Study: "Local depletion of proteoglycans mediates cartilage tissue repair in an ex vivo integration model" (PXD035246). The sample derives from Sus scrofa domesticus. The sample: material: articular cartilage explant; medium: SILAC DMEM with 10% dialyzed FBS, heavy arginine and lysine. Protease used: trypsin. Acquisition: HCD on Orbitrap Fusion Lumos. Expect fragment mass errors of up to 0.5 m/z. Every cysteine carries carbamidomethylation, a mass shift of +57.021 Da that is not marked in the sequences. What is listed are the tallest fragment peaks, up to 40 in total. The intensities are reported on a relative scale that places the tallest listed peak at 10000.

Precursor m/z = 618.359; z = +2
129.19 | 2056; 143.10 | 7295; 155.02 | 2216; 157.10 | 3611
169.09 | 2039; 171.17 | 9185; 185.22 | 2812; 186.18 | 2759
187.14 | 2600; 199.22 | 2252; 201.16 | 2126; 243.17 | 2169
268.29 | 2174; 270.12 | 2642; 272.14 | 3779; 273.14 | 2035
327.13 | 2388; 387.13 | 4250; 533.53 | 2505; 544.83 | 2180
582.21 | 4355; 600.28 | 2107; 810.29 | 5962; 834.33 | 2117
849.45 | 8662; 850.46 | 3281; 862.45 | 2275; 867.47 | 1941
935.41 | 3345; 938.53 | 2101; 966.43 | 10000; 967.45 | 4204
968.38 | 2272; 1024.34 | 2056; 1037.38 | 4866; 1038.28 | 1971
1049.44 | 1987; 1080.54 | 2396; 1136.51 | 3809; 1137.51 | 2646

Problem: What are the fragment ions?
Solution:
  155.02 y1+
  268.29 y2+
  810.29 y7+
  966.43 y9+
  533.53 y10++
  171.17 b2+
  270.12 b3+
  327.13 b4+
  143.10 a2+
  967.45 y9+ isotope

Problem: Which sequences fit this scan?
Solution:
* GIVGVENVAELK(+8): near certain